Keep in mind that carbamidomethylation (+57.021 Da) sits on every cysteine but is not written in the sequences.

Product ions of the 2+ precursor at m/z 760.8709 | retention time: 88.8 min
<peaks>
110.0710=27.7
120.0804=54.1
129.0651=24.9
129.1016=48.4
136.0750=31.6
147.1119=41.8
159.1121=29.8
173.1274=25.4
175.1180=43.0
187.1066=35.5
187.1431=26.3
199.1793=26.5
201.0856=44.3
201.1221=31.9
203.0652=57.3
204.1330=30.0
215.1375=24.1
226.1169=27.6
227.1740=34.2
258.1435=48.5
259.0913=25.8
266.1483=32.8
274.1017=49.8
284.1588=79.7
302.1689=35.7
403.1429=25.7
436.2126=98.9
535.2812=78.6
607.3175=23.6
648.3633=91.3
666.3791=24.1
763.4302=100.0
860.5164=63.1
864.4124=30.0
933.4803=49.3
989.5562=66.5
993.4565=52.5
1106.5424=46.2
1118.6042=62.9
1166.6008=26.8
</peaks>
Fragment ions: {"y1": 175.1180, "b2": 203.0652, "b3": 274.1017, "b4": 403.1429, "y4": 436.2126, "y5": 535.2812, "y6": 648.3633, "y8": 860.5164, "y9": 989.5562, "y10": 1118.6042}
Proposed peptides:
#1 SDAEEEVLLVSSSR (confidence 90%)
Modified residues: none; Calculated monoisotopic mass: 1519.7366 Da; Precursor error: -6.1 ppm; Backbone bonds with an ion: 9 of 13; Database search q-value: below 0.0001; Taxon: Sparus aurata

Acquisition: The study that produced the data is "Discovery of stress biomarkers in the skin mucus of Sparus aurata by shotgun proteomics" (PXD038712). Sample organism: Sparus aurata. Sample conditions: material: skin mucus; treatment: repeated net-handling. The protease used was trypsin. Instrument used: Q Exactive.